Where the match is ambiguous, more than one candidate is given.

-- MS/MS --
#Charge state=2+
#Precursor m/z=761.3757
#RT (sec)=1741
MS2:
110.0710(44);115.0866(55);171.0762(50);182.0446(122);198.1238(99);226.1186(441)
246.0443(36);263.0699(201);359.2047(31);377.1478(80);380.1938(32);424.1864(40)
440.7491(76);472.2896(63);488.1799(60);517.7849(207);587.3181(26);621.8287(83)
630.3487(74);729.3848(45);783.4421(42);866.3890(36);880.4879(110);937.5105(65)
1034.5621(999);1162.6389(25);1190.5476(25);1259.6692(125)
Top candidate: DM[+15.9949]PQPGPPVDISPR, 0.99
Modifications: oxidation on M2; Elemental formula: C65H104N18O22S; Monoisotopic mass: 1520.7293 Da; Precursor mass error: +4.9 ppm; Explained intensity: 85%; Backbone bonds with an ion: 9 of 13; Protein: Fer-1-like protein 6 (FER1L6, Q2WGJ9); Location: 1578-1591; Species: Homo sapiens; Residues the ladder does not order: D1-M2, P8-V9, S12-R14
Fragment matches: 198.12 is PQ-CO internal, 226.12 is PQ internal, 263.07 is b2, 359.20 is y3, 380.19 is PQPG internal, 424.19 is b4-CH4SO, 440.75 is y8(2+), 472.29 is y4, 488.18 is b4, 517.78 is y10(2+), 587.32 is y5, 621.83 is y12-NH3(2+), 630.35 is y12(2+), 783.44 is y7, 880.49 is y8, 937.51 is y9, 1034.56 is y10, 1162.64 is y11, 1259.67 is y12

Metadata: This one is from Homo sapiens. Protease: trypsin. Spectra were acquired by HCD fragmentation.